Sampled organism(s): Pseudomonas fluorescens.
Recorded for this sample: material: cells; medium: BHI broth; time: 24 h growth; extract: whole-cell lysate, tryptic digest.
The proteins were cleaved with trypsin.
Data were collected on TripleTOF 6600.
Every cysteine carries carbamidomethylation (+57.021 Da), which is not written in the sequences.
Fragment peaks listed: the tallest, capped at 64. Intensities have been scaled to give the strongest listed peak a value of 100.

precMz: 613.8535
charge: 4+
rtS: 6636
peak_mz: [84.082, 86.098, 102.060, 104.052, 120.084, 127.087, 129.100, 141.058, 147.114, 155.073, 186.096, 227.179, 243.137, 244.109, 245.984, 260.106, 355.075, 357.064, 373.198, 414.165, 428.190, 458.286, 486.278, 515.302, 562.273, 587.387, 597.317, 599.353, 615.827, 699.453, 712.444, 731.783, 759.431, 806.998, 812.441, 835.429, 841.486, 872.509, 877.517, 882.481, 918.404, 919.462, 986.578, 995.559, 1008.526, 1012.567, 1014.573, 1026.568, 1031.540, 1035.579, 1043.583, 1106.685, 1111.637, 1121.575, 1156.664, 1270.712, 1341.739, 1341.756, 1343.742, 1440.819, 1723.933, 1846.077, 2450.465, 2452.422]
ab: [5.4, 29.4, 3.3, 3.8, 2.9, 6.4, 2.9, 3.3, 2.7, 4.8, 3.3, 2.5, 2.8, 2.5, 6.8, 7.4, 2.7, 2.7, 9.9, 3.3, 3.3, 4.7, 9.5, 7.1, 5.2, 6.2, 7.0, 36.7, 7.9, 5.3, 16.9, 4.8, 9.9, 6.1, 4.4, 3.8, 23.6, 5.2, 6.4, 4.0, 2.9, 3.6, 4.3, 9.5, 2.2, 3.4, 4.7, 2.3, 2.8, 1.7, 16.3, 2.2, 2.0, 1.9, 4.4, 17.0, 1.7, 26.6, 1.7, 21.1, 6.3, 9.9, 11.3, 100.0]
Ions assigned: 147.114 [y1], 587.387 [y5], 759.431 [y7], 872.509 [y8], 986.578 [y9], 1043.583 [y10], 1156.664 [y11], 1270.712 [y12], 1341.756 [y13], 1440.819 [y14], 1012.567 [b8], 1111.637 [b9], 1026.568 [y10-NH3], 995.559 [b8-NH3], 86.098 [Imm-L/I], 104.052 [Imm-M]
First choice: [Acetyl]-MELILLEKVANLGNLGDKVNVK
Chance of being right: 0.90
Close rivals: none close
Molecular formula: C109H190N28O33S
Monoisotopic mass: 2451.3771 Da
Protein: Large ribosomal subunit protein bL9 (rplI, A0A5E6PEP8)
Position in protein: 1-22
Taxon: Pseudomonas fluorescens
Precursor neutral mass: 2451.385 Da
Order not shown by the fragments: M1-K8, G16-D17, K18-V21